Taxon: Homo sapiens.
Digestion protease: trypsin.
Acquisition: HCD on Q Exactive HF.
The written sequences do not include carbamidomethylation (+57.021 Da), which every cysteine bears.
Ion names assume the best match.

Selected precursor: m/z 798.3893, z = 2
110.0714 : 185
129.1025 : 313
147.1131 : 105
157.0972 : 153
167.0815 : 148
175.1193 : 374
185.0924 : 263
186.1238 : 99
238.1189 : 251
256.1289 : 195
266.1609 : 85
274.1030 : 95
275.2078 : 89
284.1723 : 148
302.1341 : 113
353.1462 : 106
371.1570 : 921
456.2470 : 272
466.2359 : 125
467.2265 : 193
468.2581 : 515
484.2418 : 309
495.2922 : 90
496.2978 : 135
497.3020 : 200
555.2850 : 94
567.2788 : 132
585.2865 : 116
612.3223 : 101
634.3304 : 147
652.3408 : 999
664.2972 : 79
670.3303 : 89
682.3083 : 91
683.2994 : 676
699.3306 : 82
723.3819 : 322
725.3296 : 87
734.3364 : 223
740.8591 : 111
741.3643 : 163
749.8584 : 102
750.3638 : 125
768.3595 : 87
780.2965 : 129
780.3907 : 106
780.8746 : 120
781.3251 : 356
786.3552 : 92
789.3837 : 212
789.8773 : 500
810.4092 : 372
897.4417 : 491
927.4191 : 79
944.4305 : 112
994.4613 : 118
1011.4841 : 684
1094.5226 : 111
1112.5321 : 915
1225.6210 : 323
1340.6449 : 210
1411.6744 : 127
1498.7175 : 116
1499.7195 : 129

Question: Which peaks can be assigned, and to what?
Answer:
ion	m/z
y(6)	652.3408
b(4)	371.1570
y(11)	1112.5321
y(10)	1011.4841
y(4)	468.2581
precursor-NH3++	789.8773
y(9)	897.4417
y(8)	810.4092
y(12)	1225.6210
y(7)	723.3819
y(1)-H2O	129.1025
b(5)	484.2418
a(5)	456.2470
b(2)	185.0924
b(3)-H2O	238.1189
precursor-H2O++	789.3837
y(13)	1340.6449
b(3)	256.1289
imm(H)	110.0714
y(15)-H2O++ M+1	741.3643
a(2)	157.0972
y(2)	284.1723
b(2)-H2O	167.0815
y(6)-H2O	634.3304
b(6)-H2O	567.2788
y(15) M+1	1499.7195
y(14)	1411.6744
b(5)-H2O	466.2359
y(15)++ M+1	750.3638
y(10)-NH3	994.4613
y(15)	1498.7175
b(6)	585.2865
b(10)	944.4305
y(11)-H2O	1094.5226
y(15)-H2O++	740.8591
b(4)-H2O	353.1462
y(1)	147.1131
y(15)++	749.8584
int(SAD)	274.1030
y(5)	555.2850
b(8)	786.3552
b(7)-NH3	682.3083
b(15)++	725.3296
b(8)-H2O	768.3595
y(2)-H2O	266.1609
b(7)	699.3306
b(10)-NH3	927.4191

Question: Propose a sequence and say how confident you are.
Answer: PSADLTNSSAPSPSHK
ID confidence: 0.99
Next best: none close

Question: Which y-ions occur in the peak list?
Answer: y1, y2, y4, y5, y6, y7, y8, y9, y10, y11, y12, y13, y14 and y15.

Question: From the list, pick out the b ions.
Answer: b2, b3, b4, b5, b6, b7, b8, b10 and b15.